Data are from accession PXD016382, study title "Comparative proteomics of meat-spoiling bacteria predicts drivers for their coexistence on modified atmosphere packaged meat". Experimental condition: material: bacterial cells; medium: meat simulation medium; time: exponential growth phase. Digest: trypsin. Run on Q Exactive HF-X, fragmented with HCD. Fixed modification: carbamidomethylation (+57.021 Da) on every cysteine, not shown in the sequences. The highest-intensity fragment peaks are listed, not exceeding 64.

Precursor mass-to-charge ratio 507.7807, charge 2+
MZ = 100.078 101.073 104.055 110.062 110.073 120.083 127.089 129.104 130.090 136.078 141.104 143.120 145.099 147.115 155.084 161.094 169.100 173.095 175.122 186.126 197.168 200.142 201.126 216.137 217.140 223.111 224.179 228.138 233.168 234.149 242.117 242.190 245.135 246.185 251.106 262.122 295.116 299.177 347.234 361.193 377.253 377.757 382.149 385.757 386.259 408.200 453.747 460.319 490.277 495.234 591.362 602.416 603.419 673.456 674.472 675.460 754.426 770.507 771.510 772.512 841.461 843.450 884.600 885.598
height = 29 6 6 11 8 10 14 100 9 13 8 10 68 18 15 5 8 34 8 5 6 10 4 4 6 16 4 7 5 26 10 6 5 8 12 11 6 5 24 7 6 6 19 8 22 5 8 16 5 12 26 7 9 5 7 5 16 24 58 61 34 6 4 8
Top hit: ATSYMILSK with an M+1 precursor
Confidence: probable
Also possible: none found
Modified residues: none
Order taken from the database: A1-T2
Labelled peaks: y1 +K 147.115 | y2 +S 234.149 | y3 +L 347.234 | y4 +I 460.319 | y5 +M 591.362 | y6 +Y 754.426 | y7 +S 841.461 | b2 +AT 173.095 | y1-H2O 129.104 | y1-NH3 130.090 | y2-H2O 216.137 | b2-H2O 155.084 | b3-H2O 242.117 | a2 145.099 | internal-SYM 382.149 | internal-YMI 408.200 | internal-SYMI 495.234 | Imm-M 104.055 | Imm-Y 136.078